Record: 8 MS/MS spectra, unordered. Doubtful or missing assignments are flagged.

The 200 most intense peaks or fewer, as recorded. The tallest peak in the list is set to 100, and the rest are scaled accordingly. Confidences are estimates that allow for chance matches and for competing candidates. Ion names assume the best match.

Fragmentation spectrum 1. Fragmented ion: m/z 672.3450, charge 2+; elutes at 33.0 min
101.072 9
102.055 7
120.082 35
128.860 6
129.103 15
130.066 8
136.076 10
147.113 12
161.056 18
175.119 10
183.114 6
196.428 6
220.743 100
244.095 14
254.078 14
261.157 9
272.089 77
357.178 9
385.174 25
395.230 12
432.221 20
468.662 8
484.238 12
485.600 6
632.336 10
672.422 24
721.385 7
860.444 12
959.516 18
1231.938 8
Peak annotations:
ion	m/z
b2	272.09
b3	385.17
y4	432.22
y9	959.52
y1-H2O	129.10
b2-H2O	254.08
a2	244.10
y8	860.44
b4	484.24
y1	147.11
y6	632.34
imm(Q)	101.07
y2	261.16
a3	357.18
Sequence: [Formyl]-DQIVDLTVGNNK
ID confidence: very likely, 85%
Calculated monoisotopic mass: 1342.6729 Da
Precursor error: +1.9 ppm
Residues whose order the peaks leave open: D1-Q2, D5-L6, T7-V8, G9-N10

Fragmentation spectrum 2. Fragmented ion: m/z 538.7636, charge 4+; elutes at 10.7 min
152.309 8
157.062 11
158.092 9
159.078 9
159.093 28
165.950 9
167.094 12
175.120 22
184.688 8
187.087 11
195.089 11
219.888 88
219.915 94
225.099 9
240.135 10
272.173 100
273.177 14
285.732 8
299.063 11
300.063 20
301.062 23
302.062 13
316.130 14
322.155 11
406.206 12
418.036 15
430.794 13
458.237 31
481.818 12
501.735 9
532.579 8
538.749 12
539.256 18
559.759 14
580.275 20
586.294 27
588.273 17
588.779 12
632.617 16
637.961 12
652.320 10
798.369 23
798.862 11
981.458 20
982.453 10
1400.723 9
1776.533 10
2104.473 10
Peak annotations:
ion	m/z
y2	272.17
y4	458.24
imm(W)	159.09
y5	586.29
y13(2+)	798.37
y1	175.12
y9	981.46
y2 M+1	273.18
y10(2+)	559.76
y9 M+1	982.45
y11(2+)	652.32
y1-NH3	158.09
y13(3+)	532.58
Sequence: IKEWYEK[Carbamidomethyl]HGNSHQGEPR
ID confidence: toss-up, 40%
Other possibilities: IKEWYEKH[Carbamidomethyl]GNSHQGEPR - long shot, 20%; IKEWYEKHGNSH[Carbamidomethyl]QGEPR - long shot, 10%
Positional isomers that this scan does not fully resolve.

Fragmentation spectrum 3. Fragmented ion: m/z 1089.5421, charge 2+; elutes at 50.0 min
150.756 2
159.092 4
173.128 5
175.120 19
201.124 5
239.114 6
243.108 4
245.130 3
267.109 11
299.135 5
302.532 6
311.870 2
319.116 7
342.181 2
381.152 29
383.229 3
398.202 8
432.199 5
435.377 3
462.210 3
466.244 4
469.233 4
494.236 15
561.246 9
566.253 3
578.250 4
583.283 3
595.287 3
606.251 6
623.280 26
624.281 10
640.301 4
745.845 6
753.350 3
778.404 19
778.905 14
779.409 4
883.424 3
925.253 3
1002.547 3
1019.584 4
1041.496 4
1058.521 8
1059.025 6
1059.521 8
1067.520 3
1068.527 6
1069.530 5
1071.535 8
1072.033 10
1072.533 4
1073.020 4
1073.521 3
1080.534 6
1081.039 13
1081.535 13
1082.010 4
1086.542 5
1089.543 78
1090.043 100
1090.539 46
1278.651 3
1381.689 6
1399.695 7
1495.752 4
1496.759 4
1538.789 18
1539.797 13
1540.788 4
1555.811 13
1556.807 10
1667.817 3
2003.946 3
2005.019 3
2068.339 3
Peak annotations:
ion	m/z
precursor(2+) M+1	1090.04
precursor(2+)	1089.54
precursor(2+) M+2	1090.54
b3	381.15
b5	623.28
y12(2+)	778.40
y1	175.12
y12-NH3	1538.79
b4	494.24
y12(2+) M+1	778.91
precursor-NH3(2+)	1081.04
y12-NH3 M+1	1539.80
y12	1555.81
precursor-NH3(2+) M+1	1081.54
b2	267.11
b5 M+1	624.28
y12 M+1	1556.81
a2	239.11
b5-NH3	606.25
precursor-H2O(2+)	1080.53
a4	466.24
y12(2+) M+2	779.41
y12-NH3 M+2	1540.79
y8	1019.58
y8-NH3	1002.55
b16	2003.95
a5	595.29
y13-NH3	1667.82
y10-NH3	1278.65
INN internal	342.18
Sequence: [Formyl]-THNLEPYFESFINNLRR
ID confidence: toss-up, 40%

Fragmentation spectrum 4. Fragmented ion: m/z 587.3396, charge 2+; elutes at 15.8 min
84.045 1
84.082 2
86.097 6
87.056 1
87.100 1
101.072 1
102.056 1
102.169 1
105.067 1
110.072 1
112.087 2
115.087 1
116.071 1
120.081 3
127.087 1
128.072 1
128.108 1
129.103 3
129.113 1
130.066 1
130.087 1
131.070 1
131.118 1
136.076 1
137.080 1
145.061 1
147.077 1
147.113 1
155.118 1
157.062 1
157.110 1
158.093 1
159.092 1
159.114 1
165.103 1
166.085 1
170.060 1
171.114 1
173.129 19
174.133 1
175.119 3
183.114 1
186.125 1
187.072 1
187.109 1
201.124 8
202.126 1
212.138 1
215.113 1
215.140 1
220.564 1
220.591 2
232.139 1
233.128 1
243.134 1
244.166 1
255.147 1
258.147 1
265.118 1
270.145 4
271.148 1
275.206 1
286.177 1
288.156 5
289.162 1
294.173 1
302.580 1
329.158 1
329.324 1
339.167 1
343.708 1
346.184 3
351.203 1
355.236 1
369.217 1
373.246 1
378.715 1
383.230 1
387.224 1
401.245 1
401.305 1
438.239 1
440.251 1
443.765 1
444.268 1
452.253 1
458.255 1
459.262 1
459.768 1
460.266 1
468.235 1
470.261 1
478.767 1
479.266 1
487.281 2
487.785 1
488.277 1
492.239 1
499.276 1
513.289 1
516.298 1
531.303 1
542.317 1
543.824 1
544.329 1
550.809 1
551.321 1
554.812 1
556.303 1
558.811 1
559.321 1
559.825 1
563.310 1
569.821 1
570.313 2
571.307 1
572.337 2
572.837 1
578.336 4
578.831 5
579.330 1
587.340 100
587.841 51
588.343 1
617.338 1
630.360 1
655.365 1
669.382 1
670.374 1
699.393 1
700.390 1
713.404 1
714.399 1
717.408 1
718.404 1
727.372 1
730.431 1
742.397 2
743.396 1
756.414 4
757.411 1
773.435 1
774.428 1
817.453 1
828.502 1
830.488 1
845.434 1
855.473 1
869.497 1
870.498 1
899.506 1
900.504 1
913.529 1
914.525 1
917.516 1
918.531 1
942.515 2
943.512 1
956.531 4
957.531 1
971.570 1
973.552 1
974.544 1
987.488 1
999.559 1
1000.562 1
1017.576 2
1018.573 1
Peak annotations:
ion	m/z
precursor(2+)	587.34
precursor(2+) M+1	587.84
a2	173.13
b2	201.12
imm(L/I)	86.10
b3	288.16
precursor-NH3(2+)	578.83
y8-NH3	756.41
y10-NH3	956.53
precursor-H2O(2+)	578.34
b3-H2O	270.15
y4	346.18
y1	175.12
imm(R-NH3)	112.09
y10(2+)	487.28
y6-NH3	570.31
y10-NH3 M+1	957.53
precursor(2+) M+2	588.34
y7-NH3	669.38
precursor-NH3(2+) M+1	579.33
b4-H2O	383.23
y8-NH3 M+1	757.41
y9-NH3	869.50
y10-NH3(2+)	478.77
y10	973.55
b11	999.56
y8	773.44
y5-NH3	499.28
a2 M+1	174.13
b3 M+1	289.16
y9(2+)	443.77
y8(2+)	387.22
y10(2+) M+1	487.79
a11	971.57
b11 M+1	1000.56
b5-H2O	470.26
b5	488.28
b2 M+1	202.13
y1-NH3	158.09
SV internal	187.11
b3-H2O M+1	271.15
y1-H2O	157.11
y7(2+)	343.71
a4	373.25
y9-NH3 M+1	870.50
y4-NH3	329.16
SVA internal	258.15
y6(2+)	294.17
b8	828.50
b4	401.25
imm(L/I) M+1	87.10
y5	516.30
y9(2+) M+1	444.27
y10-NH3(2+) M+1	479.27
y11(2+) M+1	544.33
y11(2+)	543.82
SV-CO internal	159.11
VA internal	171.11
y8-NH3(2+)	378.72
imm(R)	129.11
y2-NH3	215.11
y2	232.14
b2-H2O	183.11
Sequence: SISISVAR[Methyl]GGGR
ID confidence: very likely, 90%
Calculated monoisotopic mass: 1172.6626 Da
Precursor error: +1.8 ppm
Residues whose order the peaks leave open: none

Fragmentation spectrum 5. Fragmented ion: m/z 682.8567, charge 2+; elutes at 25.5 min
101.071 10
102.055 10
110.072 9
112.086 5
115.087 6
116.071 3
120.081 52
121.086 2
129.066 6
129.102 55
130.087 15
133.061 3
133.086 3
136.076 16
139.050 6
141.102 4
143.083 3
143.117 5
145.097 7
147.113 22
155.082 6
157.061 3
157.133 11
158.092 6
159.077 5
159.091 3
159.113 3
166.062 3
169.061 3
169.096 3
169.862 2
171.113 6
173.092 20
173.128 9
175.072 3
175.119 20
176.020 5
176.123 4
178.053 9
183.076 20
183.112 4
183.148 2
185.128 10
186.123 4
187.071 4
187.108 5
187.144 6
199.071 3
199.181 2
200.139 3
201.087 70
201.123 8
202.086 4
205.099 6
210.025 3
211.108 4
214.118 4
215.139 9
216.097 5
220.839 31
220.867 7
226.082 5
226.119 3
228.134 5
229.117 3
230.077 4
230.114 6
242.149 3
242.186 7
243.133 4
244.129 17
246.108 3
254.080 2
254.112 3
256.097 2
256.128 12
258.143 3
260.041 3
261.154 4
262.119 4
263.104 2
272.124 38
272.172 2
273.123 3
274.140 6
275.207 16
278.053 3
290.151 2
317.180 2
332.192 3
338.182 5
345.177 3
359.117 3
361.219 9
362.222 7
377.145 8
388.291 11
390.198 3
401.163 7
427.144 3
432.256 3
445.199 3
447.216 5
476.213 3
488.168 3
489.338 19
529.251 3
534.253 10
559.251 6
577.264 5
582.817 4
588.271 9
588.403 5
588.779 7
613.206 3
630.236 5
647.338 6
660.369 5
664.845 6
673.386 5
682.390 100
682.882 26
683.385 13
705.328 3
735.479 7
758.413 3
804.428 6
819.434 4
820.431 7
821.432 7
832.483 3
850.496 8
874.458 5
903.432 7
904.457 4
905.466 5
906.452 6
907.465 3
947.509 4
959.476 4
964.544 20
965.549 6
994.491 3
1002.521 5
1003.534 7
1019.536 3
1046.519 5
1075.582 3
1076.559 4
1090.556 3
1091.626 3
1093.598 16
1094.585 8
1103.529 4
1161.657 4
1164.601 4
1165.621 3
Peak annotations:
ion	m/z
b2	201.09
y1-H2O	129.10
imm(F)	120.08
b3	272.12
y1	147.11
y8	964.54
b2-H2O	183.08
a2	173.09
y4	489.34
a3	244.13
y9	1093.60
y2	275.21
y1-NH3	130.09
y3	388.29
a1	102.06
VT-CO internal	173.13
TL internal	215.14
VT internal	201.12
y7	850.50
NDF internal	377.15
y6	735.48
LK internal	242.19
b4	401.16
TL-CO internal	187.14
y8 M+1	965.55
AA-CO internal	115.09
b6	630.24
y5	588.40
y8-NH3	947.51
ND internal	230.08
y9-NH3	1076.56
y10(2+)	582.82
VT-H2O internal	183.11
y9-H2O	1075.58
NDFV internal	476.21
AA internal	143.08
y7-H2O	832.48
END internal	359.12
b6-NH3	613.21
b3-H2O	254.11
imm(F) M+1	121.09
DF internal	263.10
Sequence: [Formyl]-TAAENDFVTLKK
ID confidence: likely, 75%
Other possibilities: T[Formyl]AAENDFVTLKK - long shot, 15%
Positional isomers that this scan does not fully resolve.

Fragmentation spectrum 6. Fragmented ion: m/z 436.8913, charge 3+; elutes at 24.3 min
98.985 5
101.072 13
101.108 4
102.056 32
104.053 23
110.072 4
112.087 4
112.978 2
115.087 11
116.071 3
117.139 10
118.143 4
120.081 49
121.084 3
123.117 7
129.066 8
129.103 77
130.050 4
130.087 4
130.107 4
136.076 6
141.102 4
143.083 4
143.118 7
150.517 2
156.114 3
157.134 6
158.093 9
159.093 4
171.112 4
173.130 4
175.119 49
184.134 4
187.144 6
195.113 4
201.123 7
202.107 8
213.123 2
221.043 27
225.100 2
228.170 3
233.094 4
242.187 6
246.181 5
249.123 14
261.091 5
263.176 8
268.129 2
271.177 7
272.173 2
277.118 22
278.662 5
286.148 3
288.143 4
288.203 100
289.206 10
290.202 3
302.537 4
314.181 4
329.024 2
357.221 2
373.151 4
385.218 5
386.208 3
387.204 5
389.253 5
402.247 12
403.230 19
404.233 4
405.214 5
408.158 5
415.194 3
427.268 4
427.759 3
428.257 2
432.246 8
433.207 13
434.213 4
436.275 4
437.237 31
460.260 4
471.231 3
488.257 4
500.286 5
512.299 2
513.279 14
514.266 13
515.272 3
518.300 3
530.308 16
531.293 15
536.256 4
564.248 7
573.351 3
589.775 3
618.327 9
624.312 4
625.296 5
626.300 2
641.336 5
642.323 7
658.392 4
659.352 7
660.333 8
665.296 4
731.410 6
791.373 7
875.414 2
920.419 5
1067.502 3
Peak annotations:
ion	m/z
y2	288.20
imm(F)	120.08
y1	175.12
imm(E)	102.06
imm(M)	104.05
y3	403.23
y4	531.29
y4-H2O	513.28
imm(Q)	101.07
y4-NH3	514.27
y2 M+1	289.21
y1-NH3	158.09
y5	660.33
y5-H2O	642.32
y2-NH3	271.18
y6	791.37
b2	242.19
KFE internal	405.21
b3	389.25
KFE-H2O internal	387.20
y7	920.42
b4-H2O	500.29
y3-H2O	385.22
FEM internal	408.16
imm(R-NH3)	112.09
y3 M+1	404.23
KFEM internal	536.26
imm(K)	101.11
b4	518.30
y4-NH3 M+1	515.27
y3-NH3	386.21
y8	1067.50
imm(F) M+1	121.08
y9-NH3(2+)	589.78
Sequence: IKFEMEQN[Deamidated]LR
ID confidence: very likely, 95%
Calculated monoisotopic mass: 1307.6544 Da
Precursor error: -1.8 ppm
Residues whose order the peaks leave open: I1-K2

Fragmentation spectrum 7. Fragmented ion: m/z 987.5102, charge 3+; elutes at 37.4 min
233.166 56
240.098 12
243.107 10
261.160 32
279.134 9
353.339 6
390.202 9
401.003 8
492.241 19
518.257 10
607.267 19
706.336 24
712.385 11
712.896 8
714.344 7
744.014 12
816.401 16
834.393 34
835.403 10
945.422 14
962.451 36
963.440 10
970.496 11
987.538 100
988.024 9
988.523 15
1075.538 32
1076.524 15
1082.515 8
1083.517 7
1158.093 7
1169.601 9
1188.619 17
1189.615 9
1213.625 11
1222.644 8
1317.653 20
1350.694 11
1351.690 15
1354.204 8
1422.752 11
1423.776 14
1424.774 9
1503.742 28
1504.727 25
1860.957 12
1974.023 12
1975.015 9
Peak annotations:
ion	m/z
a2	233.17
y8	962.45
y7	834.39
y9	1075.54
b2	261.16
y12	1503.74
y6	706.34
y11	1317.65
y4	492.24
y5	607.27
y10	1188.62
y8-NH3	945.42
y16	1974.02
y15	1860.96
y20-NH3(2+)	1213.63
y22(2+)	1350.69
y7 M+1	835.40
QN internal	243.11
b4	518.26
b3	390.20
y16 M+1	1975.02
y10 M+1	1189.62
y19(2+)	1158.09
Sequence: FLEQQNQVLQTKWELLQQVDTS[Formyl]TR
ID confidence: long shot, 30%
Other possibilities: FLEQQNQVLQTKWELLQQVDT[Formyl]STR - long shot, 30%; FLEQQNQVLQTKWELLQQVDTST[Formyl]R - long shot, 30%
Positional isomers that this scan does not fully resolve.

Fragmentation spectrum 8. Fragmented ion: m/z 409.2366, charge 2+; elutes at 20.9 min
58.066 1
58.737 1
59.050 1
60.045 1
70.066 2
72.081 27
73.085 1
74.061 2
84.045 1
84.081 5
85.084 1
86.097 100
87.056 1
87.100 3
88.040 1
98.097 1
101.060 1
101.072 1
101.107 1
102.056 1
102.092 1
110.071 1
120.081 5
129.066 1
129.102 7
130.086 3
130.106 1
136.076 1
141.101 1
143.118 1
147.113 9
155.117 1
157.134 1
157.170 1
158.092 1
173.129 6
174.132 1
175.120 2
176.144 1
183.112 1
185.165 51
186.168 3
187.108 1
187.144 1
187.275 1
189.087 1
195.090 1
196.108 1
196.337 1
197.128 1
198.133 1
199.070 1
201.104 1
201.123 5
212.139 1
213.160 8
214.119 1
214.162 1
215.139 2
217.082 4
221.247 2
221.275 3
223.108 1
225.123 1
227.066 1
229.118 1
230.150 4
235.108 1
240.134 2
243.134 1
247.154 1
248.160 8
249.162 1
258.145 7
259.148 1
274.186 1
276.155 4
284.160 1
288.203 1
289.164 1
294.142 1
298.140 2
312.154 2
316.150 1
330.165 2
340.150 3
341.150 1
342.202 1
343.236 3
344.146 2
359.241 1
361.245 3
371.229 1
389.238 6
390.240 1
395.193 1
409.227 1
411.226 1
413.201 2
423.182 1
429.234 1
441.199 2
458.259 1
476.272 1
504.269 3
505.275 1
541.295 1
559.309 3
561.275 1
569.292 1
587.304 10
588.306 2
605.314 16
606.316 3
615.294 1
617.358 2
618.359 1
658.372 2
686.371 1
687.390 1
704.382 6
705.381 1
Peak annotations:
ion	m/z
imm(L/I)	86.10
a2	185.17
imm(V)	72.08
y5	605.31
y5-H2O	587.30
y1	147.11
b2	213.16
y1-H2O	129.10
y2-H2O	258.15
y6	704.38
VT-CO internal	173.13
y3	389.24
VT internal	201.12
imm(K-NH3)	84.08
TD internal	217.08
y2	276.16
y1-NH3	130.09
imm(L/I) M+1	87.10
a2 M+1	186.17
y4	504.27
y5 M+1	606.32
TDL internal	330.17
VTD-H2O internal	298.14
TDL-H2O internal	312.15
imm(T)	74.06
y5-H2O M+1	588.31
LT[Formyl]-CO internal	215.14
DL internal	229.12
y6 M+1	705.38
VTD internal	316.15
y6-H2O	686.37
b4	429.23
TD-CO internal	189.09
y3-H2O	371.23
y2-H2O M+1	259.15
imm(V) M+1	73.09
LT[Formyl] internal	243.13
imm(D)	88.04
LT[Formyl]-H2O internal	225.12
y4 M+1	505.28
VT-H2O internal	183.11
y3 M+1	390.24
TD-H2O internal	199.07
y1-H2O M+1	130.11
imm(K-NH3) M+1	85.08
b4-H2O	411.23
b2 M+1	214.16
VT-CO internal M+1	174.13
imm(K)	101.11
Sequence: LVTDLT[Formyl]K
ID confidence: toss-up, 55%
Other possibilities: LVT[Formyl]DLTK - long shot, 25%
Positional isomers that this scan does not fully resolve.

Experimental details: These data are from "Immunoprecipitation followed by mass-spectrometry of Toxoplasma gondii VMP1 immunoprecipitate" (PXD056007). The biological source of the sample is Toxoplasma gondii RH. Experimental condition: strain: RH TIR1; material: tachyzoites grown in human foreskin fibroblasts; genotype: parental (RHTIR1); treatment: no auxin (IAA); time: 48 h post-infection; extract: anti-HA immunoprecipitate. The protease here was trypsin. Precursors were fragmented using HCD; instrument: Q Exactive HF.